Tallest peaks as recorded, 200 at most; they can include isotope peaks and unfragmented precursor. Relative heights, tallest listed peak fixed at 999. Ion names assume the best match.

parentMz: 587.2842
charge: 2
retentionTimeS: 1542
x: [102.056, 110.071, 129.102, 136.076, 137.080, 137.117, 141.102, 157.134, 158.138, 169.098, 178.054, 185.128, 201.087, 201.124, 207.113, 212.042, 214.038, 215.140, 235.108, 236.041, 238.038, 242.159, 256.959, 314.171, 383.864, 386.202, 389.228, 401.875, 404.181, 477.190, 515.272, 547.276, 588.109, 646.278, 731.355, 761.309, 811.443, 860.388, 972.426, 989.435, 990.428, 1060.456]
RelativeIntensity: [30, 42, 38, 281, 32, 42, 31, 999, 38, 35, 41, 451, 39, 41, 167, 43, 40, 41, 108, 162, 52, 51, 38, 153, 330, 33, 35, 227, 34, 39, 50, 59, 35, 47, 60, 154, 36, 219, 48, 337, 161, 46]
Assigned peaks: y5 = 646.28, y6 +D = 761.31, y9 +AEV = 1060.46, b2 +IA = 185.13, b3 +E = 314.17, b8 = 860.39, b9 +E = 989.44, a2 = 157.13, int(AE) = 201.09, imm. E = 102.06, a2 13C = 158.14
Assignment: IAEVDC(+57.02)TAER(+10.01)
Certainty: 0.90
Lower-ranked matches: none found
Modified residues: carbamidomethylation on C6 and a heavy SILAC label on R10
Molecular formula: C40[13C]6H78N10[15N]4O19S
Calculated monoisotopic mass: 1172.5371 Da
Precursor error: +14.3 ppm
Backbone bonds with an ion: 7 of 9
Protein: Thioredoxin domain-containing protein 5 (TXNDC5, Q8NBS9)
Protein positions: 376-385
Residues the ladder does not order: C6-A8

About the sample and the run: The study looks for host proteins near annexin A3 (ANXA3) in hepatitis C virus-infected hepatoma cells, using BioID2 proximity labeling with SILAC quantification. ANXA3-BioID2 or BioID2-only cells, HCV-infected or uninfected, were biotin-labeled. Recorded for this sample: organism: Homo sapiens; hepatitis C virus; strain: Huh7.5; material: cell lysate streptavidin pull-down; extract: biotinylated proteins, streptavidin enrichment, in-gel trypsin digest. Proteolytic enzyme: trypsin. Instrument = Q Exactive; fragmentation = HCD.